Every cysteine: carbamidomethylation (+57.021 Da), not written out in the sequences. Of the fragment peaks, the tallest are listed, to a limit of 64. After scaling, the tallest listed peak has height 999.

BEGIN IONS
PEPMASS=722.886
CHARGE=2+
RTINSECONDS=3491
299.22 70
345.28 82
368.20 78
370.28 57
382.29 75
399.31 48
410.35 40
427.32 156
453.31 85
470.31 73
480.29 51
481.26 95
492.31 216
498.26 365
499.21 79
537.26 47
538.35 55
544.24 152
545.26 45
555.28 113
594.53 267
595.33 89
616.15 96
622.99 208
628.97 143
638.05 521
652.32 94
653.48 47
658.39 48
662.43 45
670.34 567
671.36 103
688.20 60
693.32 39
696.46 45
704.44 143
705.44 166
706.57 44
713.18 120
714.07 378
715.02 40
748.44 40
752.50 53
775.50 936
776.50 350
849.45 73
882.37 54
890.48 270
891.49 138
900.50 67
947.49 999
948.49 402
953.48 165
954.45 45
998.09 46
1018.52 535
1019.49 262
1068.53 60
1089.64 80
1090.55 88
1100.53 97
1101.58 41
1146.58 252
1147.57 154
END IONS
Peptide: GIQGAAGDP(ox)GLFGLR
ID confidence: 0.90
Modified residues: oxidation on P9
Theoretical neutral mass: 1443.7470 Da
Backbone bonds with an ion: 10 of 14
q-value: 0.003
From protein: Collagen type IV alpha 4 chain (Col4a4, A0A8I6A9Z5)
Species: Rattus norvegicus
Measured neutral mass: 1443.757 Da
Explained peaks: 299.22 = b3 | 345.28 = y3 | 399.31 = a5 | 410.35 = b5-NH3 | 427.32 = b5 | 470.31 = a6 | 480.29 = b6-H2O | 481.26 = b6-NH3 | 492.31 = y4 | 498.26 = b6 | 499.21 = b6 iso1 | 537.26 = b7-H2O | 538.35 = b7-NH3 | 555.28 = b7 | 628.97 = y13-H2O(2+) | 638.05 = y13(2+) | 652.32 = b8-H2O | 653.48 = b8-H2O iso1 | 662.43 = y6 | 670.34 = b8 | 671.36 = b8 iso1 | 714.07 = precursor-H2O(2+) | 775.50 = y7 | 776.50 = y7 iso1 | 890.48 = y8 | 891.49 = y8 iso1 | 947.49 = y9 | 948.49 = y9 iso1 | 953.48 = b11 | 954.45 = b11 iso1 | 1018.52 = y10 | 1019.49 = y10 iso1 | 1089.64 = y11 | 1100.53 = b12 | 1101.58 = b12 iso1 | 1146.58 = y12 | 1147.57 = y12 iso1

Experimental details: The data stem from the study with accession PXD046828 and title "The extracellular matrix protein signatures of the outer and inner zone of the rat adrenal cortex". Taxonomy: Rattus norvegicus. Sample details: strain: Sprague-Dawley; extract: decellularized extracellular matrix; sex: female. Proteolysis: trypsin. Recorded with CID fragmentation (instrument: LTQ Orbitrap Velos). Expect fragment mass errors of up to 0.5 m/z.